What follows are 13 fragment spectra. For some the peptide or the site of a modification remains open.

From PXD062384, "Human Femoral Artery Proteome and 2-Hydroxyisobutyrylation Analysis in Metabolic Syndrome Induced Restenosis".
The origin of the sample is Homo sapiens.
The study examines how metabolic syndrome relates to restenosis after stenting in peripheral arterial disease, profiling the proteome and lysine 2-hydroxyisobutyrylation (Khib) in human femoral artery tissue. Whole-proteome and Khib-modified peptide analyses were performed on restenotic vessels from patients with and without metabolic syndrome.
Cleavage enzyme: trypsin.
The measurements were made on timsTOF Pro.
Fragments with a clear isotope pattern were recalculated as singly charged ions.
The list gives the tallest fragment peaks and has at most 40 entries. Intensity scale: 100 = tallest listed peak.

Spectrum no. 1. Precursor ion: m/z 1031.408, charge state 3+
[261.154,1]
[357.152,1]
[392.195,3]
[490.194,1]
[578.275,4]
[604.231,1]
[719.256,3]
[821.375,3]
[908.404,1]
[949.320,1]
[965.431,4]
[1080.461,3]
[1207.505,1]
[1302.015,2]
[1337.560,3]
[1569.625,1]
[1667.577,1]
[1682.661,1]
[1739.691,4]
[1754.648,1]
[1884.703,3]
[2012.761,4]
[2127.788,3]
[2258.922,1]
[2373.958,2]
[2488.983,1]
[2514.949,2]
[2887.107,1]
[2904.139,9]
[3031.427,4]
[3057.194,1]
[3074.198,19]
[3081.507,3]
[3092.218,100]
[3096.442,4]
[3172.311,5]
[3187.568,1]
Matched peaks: nothing assigned
Top candidate: unidentified

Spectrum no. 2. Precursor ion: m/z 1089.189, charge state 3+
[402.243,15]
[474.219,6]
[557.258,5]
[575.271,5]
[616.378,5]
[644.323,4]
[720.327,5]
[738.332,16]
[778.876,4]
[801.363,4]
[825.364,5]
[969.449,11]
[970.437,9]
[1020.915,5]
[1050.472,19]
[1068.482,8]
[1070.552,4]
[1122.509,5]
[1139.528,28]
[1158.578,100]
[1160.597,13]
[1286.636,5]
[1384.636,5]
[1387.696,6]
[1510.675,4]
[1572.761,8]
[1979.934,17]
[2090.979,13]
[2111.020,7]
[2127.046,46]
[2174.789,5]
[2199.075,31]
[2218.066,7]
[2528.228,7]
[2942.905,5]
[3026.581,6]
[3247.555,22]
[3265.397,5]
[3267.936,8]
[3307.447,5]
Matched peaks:
402.24 → y3
474.22 → b5
557.26 → b6-H2O
575.27 → b6
616.38 → y5
720.33 → b7-H2O
738.33 → b7
825.36 → b8
1050.47 → b11-H2O
1068.48 → b11
1122.51 → b12-NH3
1139.53 → b12
1158.58 → y10
1286.64 → y11
1387.70 → y12
1572.76 → y14
1979.93 → b21
2090.98 → b22-NH3
2127.05 → y20
2528.23 → y25
Top candidate: ISN[Deamidated]SATYSGSVAPAN[Deamidated]SALGQTQPSDQDTLVQR [0.80]

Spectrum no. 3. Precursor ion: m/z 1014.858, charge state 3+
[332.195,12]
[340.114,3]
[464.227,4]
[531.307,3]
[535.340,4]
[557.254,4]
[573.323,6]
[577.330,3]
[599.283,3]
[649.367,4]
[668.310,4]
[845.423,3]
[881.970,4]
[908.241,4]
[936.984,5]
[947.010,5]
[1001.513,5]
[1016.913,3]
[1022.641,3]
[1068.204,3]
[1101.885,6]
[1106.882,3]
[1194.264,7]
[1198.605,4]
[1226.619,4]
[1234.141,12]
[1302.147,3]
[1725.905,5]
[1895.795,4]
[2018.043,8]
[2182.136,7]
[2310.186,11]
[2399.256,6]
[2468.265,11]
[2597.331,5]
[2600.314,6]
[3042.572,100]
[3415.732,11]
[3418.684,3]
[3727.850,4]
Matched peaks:
332.20 → b3
535.34 → y10++
573.32 → y5
845.42 → b8-NH3
936.98 → y17-NH3++
1198.61 → y21++
1226.62 → b22-H2O++
1234.14 → y22++
2018.04 → y18
3042.57 → precursor
Top candidate: AFLLMASQYQQPHEN[Deamidated]DVAALLKPISEK [0.25]; AFLLMASQYQ[Deamidated]QPHENDVAALLKPISEK [0.10]; AFLLMASQYQQ[Deamidated]PHENDVAALLKPISEK [0.10]; AFLLMASQ[Deamidated]YQQPHENDVAALLKPISEK [0.10]
Positional isomers that this scan does not fully resolve.

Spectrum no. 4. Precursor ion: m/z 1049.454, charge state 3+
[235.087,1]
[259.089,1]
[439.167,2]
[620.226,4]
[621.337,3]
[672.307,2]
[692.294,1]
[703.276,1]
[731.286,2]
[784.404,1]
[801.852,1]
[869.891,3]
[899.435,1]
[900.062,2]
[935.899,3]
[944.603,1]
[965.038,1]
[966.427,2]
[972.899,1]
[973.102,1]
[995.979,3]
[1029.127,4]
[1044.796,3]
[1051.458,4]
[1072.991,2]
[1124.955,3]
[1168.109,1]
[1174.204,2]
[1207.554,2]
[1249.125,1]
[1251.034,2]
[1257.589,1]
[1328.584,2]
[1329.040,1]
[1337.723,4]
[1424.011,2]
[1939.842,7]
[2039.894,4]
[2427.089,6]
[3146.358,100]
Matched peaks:
620.23 → b5
621.34 → y5
672.31 → y11++
784.40 → y6
899.44 → y7
1328.58 → y23++
1939.84 → y17
3146.36 → precursor
Top candidate: MTEEEVEM[Oxidation]LVAGHEDSNGC[Carbamidomethyl]IN[Deamidated]YEAFVR [0.55]; MTEEEVEM[Oxidation]LVAGHEDSN[Deamidated]GC[Carbamidomethyl]INYEAFVR [0.30]
Positional isomers that this scan does not fully resolve.

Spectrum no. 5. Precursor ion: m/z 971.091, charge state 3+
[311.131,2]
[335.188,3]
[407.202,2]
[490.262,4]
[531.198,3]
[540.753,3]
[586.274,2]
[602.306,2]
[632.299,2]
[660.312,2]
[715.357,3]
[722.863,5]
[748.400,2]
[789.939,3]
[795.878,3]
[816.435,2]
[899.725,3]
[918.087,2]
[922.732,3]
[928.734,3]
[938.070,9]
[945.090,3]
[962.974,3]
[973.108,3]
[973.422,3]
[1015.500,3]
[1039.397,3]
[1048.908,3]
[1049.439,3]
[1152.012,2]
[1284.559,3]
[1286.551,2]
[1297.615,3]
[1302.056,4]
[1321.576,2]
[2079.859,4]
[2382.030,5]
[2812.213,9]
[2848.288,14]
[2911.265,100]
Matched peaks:
490.26 → y5
531.20 → y10++
938.07 → y27+++
1048.91 → y20++
1284.56 → y25++
2079.86 → y20-NH3
2382.03 → y23
2812.21 → y27
2911.27 → precursor
Top candidate: VPFDAATLHTSTAMAAQHGM[Oxidation]DDDGTGQK plus a sodium ion in place of a proton (+21.982 Da), site not determined [0.25]; VPFDAATLHTSTAM[Oxidation]AAQHGMDDDGTGQK and a sodium ion in place of a proton (+21.982 Da), position not fixed by the fragments [0.10]
Positional isomers that this scan does not fully resolve.

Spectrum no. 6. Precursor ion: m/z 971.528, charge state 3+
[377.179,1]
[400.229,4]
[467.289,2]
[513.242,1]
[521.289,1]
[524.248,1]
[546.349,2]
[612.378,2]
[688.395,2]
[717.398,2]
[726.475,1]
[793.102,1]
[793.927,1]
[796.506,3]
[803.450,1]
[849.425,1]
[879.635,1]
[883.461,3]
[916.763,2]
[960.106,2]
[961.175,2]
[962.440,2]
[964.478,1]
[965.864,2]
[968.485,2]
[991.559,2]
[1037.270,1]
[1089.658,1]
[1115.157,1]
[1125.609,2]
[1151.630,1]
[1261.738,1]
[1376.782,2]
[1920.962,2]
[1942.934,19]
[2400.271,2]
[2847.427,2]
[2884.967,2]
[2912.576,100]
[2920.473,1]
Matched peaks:
377.18 → b6-NH3++
400.23 → y4
467.29 → y9++
612.38 → y6
688.40 → y14++
793.93 → y16-NH3++
796.51 → y8
883.46 → b7
965.86 → precursor-NH3+++
1089.66 → y11
1261.74 → y13
2400.27 → b22
2912.58 → precursor
Top candidate: QEDRQLINALQIN[Deamidated]NTAVGHALVLPAGR [0.35]; QEDRQLIN[Deamidated]ALQINNTAVGHALVLPAGR [0.20]; QEDRQLINALQINN[Deamidated]TAVGHALVLPAGR [0.15]; QEDRQLINALQ[Deamidated]INNTAVGHALVLPAGR [0.10]
Positional isomers that this scan does not fully resolve.

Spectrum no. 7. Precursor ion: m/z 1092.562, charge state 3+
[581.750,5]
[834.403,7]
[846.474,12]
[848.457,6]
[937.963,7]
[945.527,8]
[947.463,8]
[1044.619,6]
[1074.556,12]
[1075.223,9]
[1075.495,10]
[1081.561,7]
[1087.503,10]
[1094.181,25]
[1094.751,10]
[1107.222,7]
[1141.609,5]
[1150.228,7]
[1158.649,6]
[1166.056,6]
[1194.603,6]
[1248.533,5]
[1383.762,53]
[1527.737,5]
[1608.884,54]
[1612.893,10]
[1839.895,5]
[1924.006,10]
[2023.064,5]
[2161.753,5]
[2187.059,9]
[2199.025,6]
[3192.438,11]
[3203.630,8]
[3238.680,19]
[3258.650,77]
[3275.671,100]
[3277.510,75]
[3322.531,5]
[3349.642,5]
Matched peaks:
834.40 → b14++
846.47 → y7
848.46 → y15++
937.96 → b16-H2O++
945.53 → y8
1044.62 → y9
1141.61 → y10-NH3
1158.65 → y10
1166.06 → b20++
1383.76 → y12
1608.88 → y14
1924.01 → y17
2023.06 → y18
3275.67 → precursor
Top candidate: MATTMIQSK[Hex]VVNNSPQPQNVVFDVQIPK [0.35]

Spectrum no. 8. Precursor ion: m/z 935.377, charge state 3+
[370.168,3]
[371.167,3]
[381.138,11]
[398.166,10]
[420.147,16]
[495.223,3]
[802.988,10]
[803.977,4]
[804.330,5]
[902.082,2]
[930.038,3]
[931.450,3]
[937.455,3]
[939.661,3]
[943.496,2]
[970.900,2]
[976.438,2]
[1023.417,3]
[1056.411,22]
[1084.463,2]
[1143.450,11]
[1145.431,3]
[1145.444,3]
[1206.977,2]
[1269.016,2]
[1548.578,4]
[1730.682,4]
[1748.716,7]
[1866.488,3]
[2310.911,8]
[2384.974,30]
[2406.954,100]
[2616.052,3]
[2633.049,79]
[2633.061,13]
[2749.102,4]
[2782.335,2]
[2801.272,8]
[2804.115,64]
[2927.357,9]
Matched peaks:
381.14 → b4-NH3
398.17 → b4
495.22 → b5
1056.41 → y8
1143.45 → y9
1548.58 → b15
1730.68 → b17-H2O
1748.72 → b17
2406.95 → y21
2616.05 → y23-NH3
2633.05 → y23
2804.12 → precursor
Top candidate: GNPEPPVSGEMDDNSLSPEAC[Carbamidomethyl]YEC[Carbamidomethyl]K with a sodium ion in place of a proton (+21.982 Da) (unlocalised) [0.40]

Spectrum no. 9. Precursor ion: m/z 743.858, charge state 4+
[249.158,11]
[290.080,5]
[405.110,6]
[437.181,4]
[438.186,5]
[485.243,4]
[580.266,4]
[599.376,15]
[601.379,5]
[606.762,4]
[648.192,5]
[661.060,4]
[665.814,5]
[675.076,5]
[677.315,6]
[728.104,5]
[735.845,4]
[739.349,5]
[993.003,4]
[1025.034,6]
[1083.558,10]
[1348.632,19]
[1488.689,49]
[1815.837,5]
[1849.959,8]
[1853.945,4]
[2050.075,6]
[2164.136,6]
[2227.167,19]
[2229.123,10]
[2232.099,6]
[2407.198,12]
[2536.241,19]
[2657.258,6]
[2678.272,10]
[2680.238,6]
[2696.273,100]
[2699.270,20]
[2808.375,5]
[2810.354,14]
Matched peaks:
249.16 → a2
290.08 → internal C[Carbamidomethyl]E
405.11 → internal C[Carbamidomethyl]EN[Deamidated]
437.18 → b3
599.38 → y5
739.35 → precursor-H2O++++
1025.03 → y17++
1348.63 → y22++
2164.14 → y18
2407.20 → y20
2536.24 → y21
2678.27 → y22-H2O
2680.24 → b22-NH3
2696.27 → y22
Top candidate: YIC[Carbamidomethyl]EN[Deamidated]QDSISSKLKEC[Carbamidomethyl]C[Carbamidomethyl]EKPLLEK [0.55]; YIC[Carbamidomethyl]ENQ[Deamidated]DSISSKLKEC[Carbamidomethyl]C[Carbamidomethyl]EKPLLEK [0.20]
Positional isomers that this scan does not fully resolve.

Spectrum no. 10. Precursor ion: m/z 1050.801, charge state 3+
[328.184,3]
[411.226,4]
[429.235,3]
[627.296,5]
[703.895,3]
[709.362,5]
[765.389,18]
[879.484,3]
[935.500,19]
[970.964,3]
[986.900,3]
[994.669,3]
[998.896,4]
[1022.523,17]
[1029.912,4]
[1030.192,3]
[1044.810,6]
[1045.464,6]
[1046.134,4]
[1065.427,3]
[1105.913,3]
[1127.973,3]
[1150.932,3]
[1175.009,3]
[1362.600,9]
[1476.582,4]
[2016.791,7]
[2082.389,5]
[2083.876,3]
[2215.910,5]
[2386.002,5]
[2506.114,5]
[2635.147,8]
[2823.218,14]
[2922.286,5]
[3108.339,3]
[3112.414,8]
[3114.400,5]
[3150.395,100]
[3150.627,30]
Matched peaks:
328.18 → b3
411.23 → b4-H2O
429.24 → b4
627.30 → b6-H2O
703.90 → y14++
765.39 → y7
935.50 → y9
1022.52 → y10
1044.81 → precursor-H2O+++
1476.58 → b14
2215.91 → b21
2386.00 → b23
2506.11 → y24
2635.15 → y25
2823.22 → y27
2922.29 → y28
3150.40 → precursor
Top candidate: EVVTSEDGSDC[Carbamidomethyl]PEAMDLGTLSGIGTLDGFR + a sodium ion in place of a proton (+21.982 Da) (site open) [0.40]

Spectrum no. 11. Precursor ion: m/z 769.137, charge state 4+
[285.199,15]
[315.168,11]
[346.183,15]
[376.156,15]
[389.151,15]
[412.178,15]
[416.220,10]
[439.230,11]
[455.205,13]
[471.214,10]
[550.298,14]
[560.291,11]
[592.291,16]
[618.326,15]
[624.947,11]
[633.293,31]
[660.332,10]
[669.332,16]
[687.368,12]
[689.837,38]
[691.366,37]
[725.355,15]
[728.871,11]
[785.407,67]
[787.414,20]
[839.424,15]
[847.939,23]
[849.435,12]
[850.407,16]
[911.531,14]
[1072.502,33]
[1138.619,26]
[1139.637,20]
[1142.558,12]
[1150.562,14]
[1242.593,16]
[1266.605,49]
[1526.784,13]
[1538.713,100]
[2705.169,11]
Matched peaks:
315.17 → internal SLN
346.18 → b6++
389.15 → internal LC[Carbamidomethyl]D
439.23 → b7++
560.29 → y4
592.29 → b5
633.29 → b10++
689.84 → b11++
691.37 → b6
785.41 → y6
839.42 → y15-NH3++
847.94 → y15++
1150.56 → b9
1526.78 → y13
Top candidate: NRPSHVWLC[Carbamidomethyl]DLPAASLNDQLPQHTFR as its M+1 isotope [0.90]
Mods: carbamidomethylation on C9
Theoretical neutral mass: 3071.5148 Da
Backbone bonds with an ion: 9 of 25
Residues the ladder does not order: N1-H5, L8-C9, P12-A13, A14-L20, P21-Q22, H23-R26

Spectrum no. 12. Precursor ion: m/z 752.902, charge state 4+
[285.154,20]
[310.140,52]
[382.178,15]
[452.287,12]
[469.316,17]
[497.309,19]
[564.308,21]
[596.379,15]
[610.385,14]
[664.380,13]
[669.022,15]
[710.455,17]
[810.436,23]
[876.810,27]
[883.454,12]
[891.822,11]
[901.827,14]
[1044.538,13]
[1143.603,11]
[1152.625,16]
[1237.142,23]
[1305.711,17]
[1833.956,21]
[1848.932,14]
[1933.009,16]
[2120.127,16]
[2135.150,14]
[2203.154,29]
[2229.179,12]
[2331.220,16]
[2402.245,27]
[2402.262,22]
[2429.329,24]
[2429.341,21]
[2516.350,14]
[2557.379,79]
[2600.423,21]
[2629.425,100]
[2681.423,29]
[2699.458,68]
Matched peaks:
285.15 → internal LGN
310.14 → y2
469.32 → a5
497.31 → b5
876.81 → b24+++
1305.71 → b24-H2O++
2429.33 → b22
2557.38 → b23
2681.42 → b25-H2O
2699.46 → b25
Top candidate: LLGNVLVC[Carbamidomethyl]VLAHHFGKEFTPPVQAAYQ [0.60]

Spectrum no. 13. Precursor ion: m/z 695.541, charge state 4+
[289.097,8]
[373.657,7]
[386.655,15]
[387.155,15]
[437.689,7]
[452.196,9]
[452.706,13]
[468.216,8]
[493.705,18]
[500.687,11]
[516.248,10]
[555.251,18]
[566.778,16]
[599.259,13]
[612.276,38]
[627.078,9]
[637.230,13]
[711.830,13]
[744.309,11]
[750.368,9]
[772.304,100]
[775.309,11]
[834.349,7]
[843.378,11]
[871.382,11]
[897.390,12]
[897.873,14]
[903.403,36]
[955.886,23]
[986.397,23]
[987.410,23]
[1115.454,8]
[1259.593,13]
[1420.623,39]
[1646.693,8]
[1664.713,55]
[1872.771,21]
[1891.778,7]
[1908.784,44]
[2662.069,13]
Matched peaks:
289.10 → internal C[Carbamidomethyl]Q
386.66 → b7++
452.20 → y8++
493.71 → b9++
516.25 → y9++
555.25 → b5
566.78 → y10++
612.28 → b6
744.31 → a7
772.30 → b7
843.38 → a8
871.38 → b8
897.39 → y15++
903.40 → y8
986.40 → b9
987.41 → b17++
1115.45 → b10
1420.62 → y12
1646.69 → y14-H2O
1664.71 → y14
1891.78 → y16-NH3
1908.78 → y16
Top candidate: RPDGEGC[Carbamidomethyl]VDEN[Deamidated]EC[Carbamidomethyl]QTKPGIC[Carbamidomethyl]EN[Deamidated]GR [0.65]; RPDGEGC[Carbamidomethyl]VDENEC[Carbamidomethyl]Q[Deamidated]TKPGIC[Carbamidomethyl]EN[Deamidated]GR [0.20]
Positional isomers that this scan does not fully resolve.